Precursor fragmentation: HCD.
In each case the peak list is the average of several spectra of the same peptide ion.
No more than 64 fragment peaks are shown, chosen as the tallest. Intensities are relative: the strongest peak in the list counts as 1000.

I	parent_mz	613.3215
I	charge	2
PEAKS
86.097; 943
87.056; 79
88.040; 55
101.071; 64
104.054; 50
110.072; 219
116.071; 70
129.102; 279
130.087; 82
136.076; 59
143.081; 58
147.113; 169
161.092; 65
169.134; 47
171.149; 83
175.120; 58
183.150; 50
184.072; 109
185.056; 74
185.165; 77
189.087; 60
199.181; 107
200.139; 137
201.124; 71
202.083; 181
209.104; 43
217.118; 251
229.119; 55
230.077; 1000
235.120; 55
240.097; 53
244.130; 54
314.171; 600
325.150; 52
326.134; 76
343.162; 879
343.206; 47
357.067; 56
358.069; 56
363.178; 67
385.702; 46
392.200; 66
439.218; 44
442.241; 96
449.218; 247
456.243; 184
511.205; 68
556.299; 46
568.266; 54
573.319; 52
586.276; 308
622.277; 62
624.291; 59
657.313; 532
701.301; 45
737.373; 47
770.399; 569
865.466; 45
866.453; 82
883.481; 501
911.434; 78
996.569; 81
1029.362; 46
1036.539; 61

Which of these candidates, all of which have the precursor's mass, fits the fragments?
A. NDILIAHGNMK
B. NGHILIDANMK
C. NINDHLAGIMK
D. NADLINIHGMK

A; NDILIAHGNMK. How many b and y ions match? 14 for A, 3 for B, 2 for C and 2 for D.

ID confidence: 99%
Identified fragments: y1 = 147.113, y3 = 392.200, y4 = 449.218, y5 = 586.276, y6 = 657.313, y7 = 770.399, y7^2 = 385.702, y8 = 883.481, y8^2 = 442.241, y9 = 996.569, y10^2 = 556.299, b2 = 230.077, b3 = 343.162, b4 = 456.243, y1-18 = 129.102, y1-17 = 130.087, y8-17 = 866.453, b3-18 = 325.150, b3-17 = 326.134, b4-17 = 439.218, a1 = 87.056, a2 = 202.083, internal DI-28 = 201.124, internal AH = 209.104, internal DI = 229.119, Imm-L/I = 86.097, Imm-D = 88.040, Imm-M = 104.054, Imm-H = 110.072